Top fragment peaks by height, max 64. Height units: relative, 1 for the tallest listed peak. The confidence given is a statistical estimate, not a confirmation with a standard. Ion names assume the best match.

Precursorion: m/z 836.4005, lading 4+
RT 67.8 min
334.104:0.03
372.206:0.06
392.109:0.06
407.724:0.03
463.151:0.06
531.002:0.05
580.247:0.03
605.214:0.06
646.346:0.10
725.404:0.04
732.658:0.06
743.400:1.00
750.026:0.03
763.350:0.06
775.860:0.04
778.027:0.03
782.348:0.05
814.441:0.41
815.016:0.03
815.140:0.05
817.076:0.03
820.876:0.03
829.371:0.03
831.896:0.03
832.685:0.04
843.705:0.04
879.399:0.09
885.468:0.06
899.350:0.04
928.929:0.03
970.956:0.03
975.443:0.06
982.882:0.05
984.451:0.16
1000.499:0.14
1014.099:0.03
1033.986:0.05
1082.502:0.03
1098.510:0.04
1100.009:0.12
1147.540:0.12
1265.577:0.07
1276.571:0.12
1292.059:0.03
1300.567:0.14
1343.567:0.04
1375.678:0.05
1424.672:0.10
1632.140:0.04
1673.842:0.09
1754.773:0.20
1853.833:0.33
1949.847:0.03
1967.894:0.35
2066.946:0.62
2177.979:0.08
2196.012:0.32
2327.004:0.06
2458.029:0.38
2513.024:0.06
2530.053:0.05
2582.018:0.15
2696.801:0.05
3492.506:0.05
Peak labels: {"y(6)": 646.346, "y(7) +P": 743.400, "y(7)++": 372.206, "y(8) +A": 814.441, "y(8)++": 407.724, "y(9) +A": 885.468, "y(10) +D": 1000.499, "y(11) +M[Oxidation]": 1147.540, "y(12) +E": 1276.571, "y(13) +V": 1375.678, "b(7)": 899.350, "b(12)": 1424.672, "b(13)++ +T": 763.350, "b(16) +GGD": 1754.773, "b(17) +V": 1853.833, "b(18) +N": 1967.894, "b(18)++": 984.451, "b(19) +V": 2066.946, "b(19)++": 1033.986, "b(20) +E": 2196.012, "b(20)++": 1098.510, "b(20)+++": 732.658, "b(22) +M[Oxidation]D": 2458.029, "b(23)+++ +A": 843.705, "b(24)++ +A": 1300.567, "y(7)-H2O": 725.404, "b(18)-H2O": 1949.847, "b(18)-H2O++": 975.443, "b(20)-H2O": 2177.979, "b(24)-NH3++": 1292.059, "parent-H2O++++": 831.896, "internal M[Oxidation]DA": 334.104, "internal EM[Oxidation]D": 392.109, "internal EM[Oxidation]DA": 463.151}
Putative peptide: NHEEEM[Oxidation]LALRGQTGGDVNVEM[Oxidation]DAAPGVDLSR [0.90]
Monoisotopic mass: 3341.5252 Da; Explained intensity: 78%; Bonds covered: 13 of 30; Species: Homo sapiens; Neutral mass: 3341.573 Da

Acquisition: Source species: Homo sapiens. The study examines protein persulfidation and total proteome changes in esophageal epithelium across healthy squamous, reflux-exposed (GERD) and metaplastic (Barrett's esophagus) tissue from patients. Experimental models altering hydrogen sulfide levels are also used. Sample conditions: material: esophageal biopsy. Proteins were proteolysed with trypsin. Measurements were performed with timsTOF Pro 2 as the instrument.